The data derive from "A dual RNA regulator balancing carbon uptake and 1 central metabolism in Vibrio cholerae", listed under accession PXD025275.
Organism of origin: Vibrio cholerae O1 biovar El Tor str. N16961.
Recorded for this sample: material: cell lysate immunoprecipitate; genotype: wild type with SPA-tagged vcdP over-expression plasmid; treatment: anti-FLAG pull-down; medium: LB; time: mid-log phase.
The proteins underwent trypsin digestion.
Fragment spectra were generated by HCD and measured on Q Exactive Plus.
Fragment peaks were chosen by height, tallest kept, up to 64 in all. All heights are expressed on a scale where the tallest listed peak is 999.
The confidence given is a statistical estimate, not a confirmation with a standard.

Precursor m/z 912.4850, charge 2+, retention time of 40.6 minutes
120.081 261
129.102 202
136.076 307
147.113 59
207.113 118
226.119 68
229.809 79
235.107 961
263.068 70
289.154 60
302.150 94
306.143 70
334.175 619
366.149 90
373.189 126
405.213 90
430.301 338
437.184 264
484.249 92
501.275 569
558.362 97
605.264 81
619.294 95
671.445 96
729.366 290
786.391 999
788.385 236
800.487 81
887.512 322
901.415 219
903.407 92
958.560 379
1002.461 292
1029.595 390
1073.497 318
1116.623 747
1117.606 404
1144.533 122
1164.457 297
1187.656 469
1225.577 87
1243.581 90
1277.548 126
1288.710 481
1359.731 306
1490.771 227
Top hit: YAVMATASAASELQGLLK
Estimated confidence: almost certain, 99%
Chemical formula: C80H134N20O26S; Precursor mass error: +3.0 ppm; Cleavages seen: 14 of 17; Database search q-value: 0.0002; Protein: 1-deoxy-D-xylulose 5-phosphate reductoisomerase (dxr, Q9KPV8); Location: 53-70; Organism: Vibrio cholerae; Neutral mass: 1822.955 Da
Assigned peaks:
120.081 261 n/a
129.102 202 y1-H2O
136.076 307 imm(Y)
147.113 59 y1
207.113 118 a2
226.119 68 n/a
229.809 79 n/a
235.107 961 b2
263.068 70 n/a
289.154 60 n/a
302.150 94 internal-AVM
306.143 70 n/a
334.175 619 b3
366.149 90 n/a
373.189 126 internal-AVMA
405.213 90 n/a
430.301 338 y4
437.184 264 n/a
484.249 92 n/a
501.275 569 n/a
558.362 97 y5
605.264 81 n/a
619.294 95 b6-H2O
671.445 96 y6
729.366 290 n/a
786.391 999 n/a
788.385 236 n/a
800.487 81 y7
887.512 322 y8
901.415 219 n/a
903.407 92 n/a
958.560 379 y9
1002.461 292 n/a
1029.595 390 y10
1073.497 318 n/a
1116.623 747 y11
1117.606 404 n/a
1144.533 122 n/a
1164.457 297 n/a
1187.656 469 y12
1225.577 87 n/a
1243.581 90 n/a
1277.548 126 n/a
1288.710 481 y13
1359.731 306 y14
1490.771 227 y15